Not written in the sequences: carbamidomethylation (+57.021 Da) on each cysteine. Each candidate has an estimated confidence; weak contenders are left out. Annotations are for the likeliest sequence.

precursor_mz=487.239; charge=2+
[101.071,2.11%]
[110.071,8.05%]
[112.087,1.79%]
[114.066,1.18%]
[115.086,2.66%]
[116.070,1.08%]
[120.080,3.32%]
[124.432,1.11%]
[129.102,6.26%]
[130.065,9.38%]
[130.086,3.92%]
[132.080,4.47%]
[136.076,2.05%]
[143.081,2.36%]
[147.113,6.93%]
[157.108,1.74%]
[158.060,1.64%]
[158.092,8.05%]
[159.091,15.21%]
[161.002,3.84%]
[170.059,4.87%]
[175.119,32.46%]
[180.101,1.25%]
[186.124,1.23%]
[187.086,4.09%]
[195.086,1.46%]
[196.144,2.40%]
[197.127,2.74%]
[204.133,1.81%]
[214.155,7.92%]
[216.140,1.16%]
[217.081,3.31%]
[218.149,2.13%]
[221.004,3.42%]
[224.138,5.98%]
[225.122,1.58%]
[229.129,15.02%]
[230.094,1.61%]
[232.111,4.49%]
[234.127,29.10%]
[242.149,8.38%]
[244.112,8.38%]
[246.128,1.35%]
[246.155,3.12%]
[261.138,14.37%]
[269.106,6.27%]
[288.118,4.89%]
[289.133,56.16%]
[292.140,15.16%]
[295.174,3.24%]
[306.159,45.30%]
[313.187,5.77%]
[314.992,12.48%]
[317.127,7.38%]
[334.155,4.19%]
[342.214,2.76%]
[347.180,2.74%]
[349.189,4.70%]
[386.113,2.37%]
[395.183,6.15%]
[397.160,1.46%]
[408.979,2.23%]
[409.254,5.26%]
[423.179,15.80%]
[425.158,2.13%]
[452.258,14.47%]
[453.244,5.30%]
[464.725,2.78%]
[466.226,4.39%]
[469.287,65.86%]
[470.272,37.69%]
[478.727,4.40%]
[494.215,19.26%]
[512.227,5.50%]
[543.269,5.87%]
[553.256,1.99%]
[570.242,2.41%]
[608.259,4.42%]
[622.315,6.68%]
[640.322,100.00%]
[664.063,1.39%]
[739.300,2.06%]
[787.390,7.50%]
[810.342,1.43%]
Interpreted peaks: [(147.113, "y1 +K"), (218.149, "y2 +A"), (349.189, "y3 +M"), (543.269, "y5 +GH"), (640.322, "y6 +P"), (787.390, "y7 +F"), (334.155, "b2 +WF"), (129.102, "y1-H2O"), (130.086, "y1-NH3"), (306.159, "a2"), (478.727, "precursor-NH3²⁺"), (292.140, "int. PGH"), (423.179, "int. PGHM"), (494.215, "int. PGHMA"), (110.071, "imm. H"), (120.080, "imm. F"), (159.091, "imm. W")]
Best candidate: WFPGHMAK
Match confidence: secure
Modifications: none
Chemical formula: C47H64N12O9S
Calculated mass: 972.4640 Da
Explained intensity: 36%
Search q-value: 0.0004
Order taken from the database: G4-H5

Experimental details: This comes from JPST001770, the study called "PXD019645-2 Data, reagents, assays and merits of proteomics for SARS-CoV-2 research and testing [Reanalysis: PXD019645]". The digestion used trypsin. Instrument: Orbitrap Fusion Lumos.